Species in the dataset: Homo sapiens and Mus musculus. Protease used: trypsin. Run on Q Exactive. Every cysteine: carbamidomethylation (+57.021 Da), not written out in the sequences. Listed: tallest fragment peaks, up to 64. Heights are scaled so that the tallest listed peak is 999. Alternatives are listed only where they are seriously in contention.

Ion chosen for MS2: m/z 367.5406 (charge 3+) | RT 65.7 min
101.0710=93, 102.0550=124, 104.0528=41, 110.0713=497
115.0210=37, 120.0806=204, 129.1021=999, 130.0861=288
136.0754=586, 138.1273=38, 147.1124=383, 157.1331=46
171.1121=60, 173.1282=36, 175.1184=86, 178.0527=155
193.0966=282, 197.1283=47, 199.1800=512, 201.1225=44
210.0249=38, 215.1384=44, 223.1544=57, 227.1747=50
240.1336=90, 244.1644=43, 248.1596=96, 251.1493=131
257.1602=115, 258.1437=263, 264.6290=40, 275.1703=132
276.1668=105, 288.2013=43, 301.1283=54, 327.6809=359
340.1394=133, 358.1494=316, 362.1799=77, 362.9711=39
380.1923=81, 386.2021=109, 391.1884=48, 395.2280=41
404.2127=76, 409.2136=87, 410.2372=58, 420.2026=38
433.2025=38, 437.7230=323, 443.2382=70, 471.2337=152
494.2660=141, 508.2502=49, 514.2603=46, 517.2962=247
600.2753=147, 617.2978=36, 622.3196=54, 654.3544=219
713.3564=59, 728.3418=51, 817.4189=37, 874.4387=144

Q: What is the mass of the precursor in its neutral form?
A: By the relation M = (m/z − 1.00728) × 3, M is 1099.600 Da.

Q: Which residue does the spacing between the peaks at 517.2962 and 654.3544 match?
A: Peak-to-peak difference 137.0582; matches histidine (H), residue mass 137.0589.

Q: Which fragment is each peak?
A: y1 (147.1124), y2 (275.1703), y3 (404.2127), y4 (517.2962), y5 (654.3544), y5²⁺ (327.6809), y6 (817.4189), y6²⁺ (409.2136), y7 (874.4387), y7²⁺ (437.7230), y8²⁺ (494.2660), b2 (227.1747), y1-H2O (129.1021), y1-NH3 (130.0861), y2-H2O (257.1602), y2-NH3 (258.1437), y3-H2O (386.2021), a2 (199.1800), int. IG (171.1121), int. HL-CO (223.1544), int. HL (251.1493), int. YH (301.1283), int. GYH (358.1494), int. HLE-H2O (362.1799), int. HLE (380.1923), int. IGYH (471.2337), int. HLEQ (508.2502), Imm-Q (101.0710), Imm-E (102.0550), Imm-H (110.0713), Imm-Y (136.0754)

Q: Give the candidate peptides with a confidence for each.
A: IIGYHLEQK
Est. probability: 99%

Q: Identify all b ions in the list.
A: b2.